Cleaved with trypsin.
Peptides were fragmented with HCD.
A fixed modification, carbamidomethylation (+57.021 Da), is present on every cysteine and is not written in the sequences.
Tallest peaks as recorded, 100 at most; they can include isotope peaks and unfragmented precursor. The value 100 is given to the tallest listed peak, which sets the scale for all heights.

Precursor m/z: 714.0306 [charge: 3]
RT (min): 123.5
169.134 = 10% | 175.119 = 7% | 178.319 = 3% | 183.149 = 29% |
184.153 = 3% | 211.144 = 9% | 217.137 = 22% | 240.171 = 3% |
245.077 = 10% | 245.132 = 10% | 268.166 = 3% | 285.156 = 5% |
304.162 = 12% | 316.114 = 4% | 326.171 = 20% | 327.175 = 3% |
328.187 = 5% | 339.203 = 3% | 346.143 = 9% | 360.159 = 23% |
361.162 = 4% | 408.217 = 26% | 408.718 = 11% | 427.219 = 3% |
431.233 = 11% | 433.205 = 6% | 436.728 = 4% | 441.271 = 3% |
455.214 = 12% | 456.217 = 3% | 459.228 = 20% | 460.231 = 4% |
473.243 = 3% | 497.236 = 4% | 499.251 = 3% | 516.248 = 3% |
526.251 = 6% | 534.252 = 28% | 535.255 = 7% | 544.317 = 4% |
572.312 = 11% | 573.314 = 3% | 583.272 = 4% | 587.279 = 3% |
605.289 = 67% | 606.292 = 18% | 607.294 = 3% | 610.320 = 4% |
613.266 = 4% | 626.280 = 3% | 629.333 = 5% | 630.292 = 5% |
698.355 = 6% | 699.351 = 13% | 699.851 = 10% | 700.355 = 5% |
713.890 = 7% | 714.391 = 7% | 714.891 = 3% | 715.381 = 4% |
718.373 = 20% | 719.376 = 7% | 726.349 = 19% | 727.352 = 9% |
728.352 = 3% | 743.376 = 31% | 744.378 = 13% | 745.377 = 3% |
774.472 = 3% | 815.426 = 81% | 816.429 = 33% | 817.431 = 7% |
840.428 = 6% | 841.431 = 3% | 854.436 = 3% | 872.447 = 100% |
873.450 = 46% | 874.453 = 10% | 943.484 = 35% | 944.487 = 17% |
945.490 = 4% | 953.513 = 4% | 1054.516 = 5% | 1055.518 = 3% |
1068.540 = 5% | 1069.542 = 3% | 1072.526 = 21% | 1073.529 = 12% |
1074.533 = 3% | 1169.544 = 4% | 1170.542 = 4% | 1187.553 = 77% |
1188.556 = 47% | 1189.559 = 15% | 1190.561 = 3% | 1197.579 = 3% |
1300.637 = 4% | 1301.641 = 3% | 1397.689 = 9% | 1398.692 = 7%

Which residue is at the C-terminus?
Arginine, written R.

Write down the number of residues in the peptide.
It has 20 residues.

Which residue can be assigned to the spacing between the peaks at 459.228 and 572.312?
Gap: 113.084 | Match: leucine or isoleucine (L/I) | Residue mass: 113.084

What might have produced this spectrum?
IMDVLGNPIDEAGPIATEER
Assignment confidence: strong, 90%
Also possible: n/a

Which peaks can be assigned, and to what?
y1 = 175.119, y2 = 304.162, y3 = 433.205, y4 = 534.252, y5 = 605.289, y6 = 718.373, y7 = 815.426, y7²⁺ = 408.217, y8 = 872.447, y8²⁺ = 436.728, y9 = 943.484, y10 = 1072.526, y11 = 1187.553, y12 = 1300.637, y13 = 1397.689, y13²⁺ = 699.351, b2 = 245.132, b3 = 360.159, b4 = 459.228, b5 = 572.312, b6 = 629.333, b7 = 743.376, b8 = 840.428, b9 = 953.513, b10 = 1068.540, b11 = 1197.579, y5-H2O = 587.279, y8-H2O = 854.436, y10-H2O = 1054.516, y11-H2O = 1169.544, b7-NH3 = 726.349, a2 = 217.137, a4 = 431.233, a5 = 544.317, a7 = 715.381, internal-PI-CO = 183.149, internal-PI = 211.144, internal-DE = 245.077, internal-GPI = 268.166, internal-LGN = 285.156, internal-DEA = 316.114, internal-PID = 326.171, internal-DVL = 328.187, internal-AGPI = 339.203, internal-MDV = 346.143, internal-PIDE = 455.214, internal-PIDEA = 526.251, internal-PIDEAG = 583.272, internal-PI-CO 13C = 184.153, internal-PID 13C = 327.175, b3 13C = 361.162, y7²⁺ 13C = 408.718, internal-PIDE 13C = 456.217, b4 13C = 460.231, y4 13C = 535.255, b5 13C = 573.314, y5 13C = 606.292, y5 13C2 = 607.294, y13²⁺ 13C = 699.851, y13²⁺ 13C2 = 700.355, y6 13C = 719.376, b7-NH3 13C = 727.352, b7-NH3 13C2 = 728.352, b7 13C = 744.378, b7 13C2 = 745.377, y7 13C = 816.429, y7 13C2 = 817.431, b8 13C = 841.431, y8 13C = 873.450, y8 13C2 = 874.453, y9 13C = 944.487, y9 13C2 = 945.490, y10-H2O 13C = 1055.518, b10 13C = 1069.542, y10 13C = 1073.529, y10 13C2 = 1074.533, y11-H2O 13C = 1170.542, y11 13C = 1188.556, y11 13C2 = 1189.559, y11 13C3 = 1190.561, y12 13C = 1301.641, y13 13C = 1398.692

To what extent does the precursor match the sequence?
From the calculated m/z, 714.0245, an error of +8.5 ppm follows.

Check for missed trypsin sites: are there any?
Zero.

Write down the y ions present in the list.
y1, y2, y3, y4, y5, y6, y7, y8, y9, y10, y11, y12 and y13.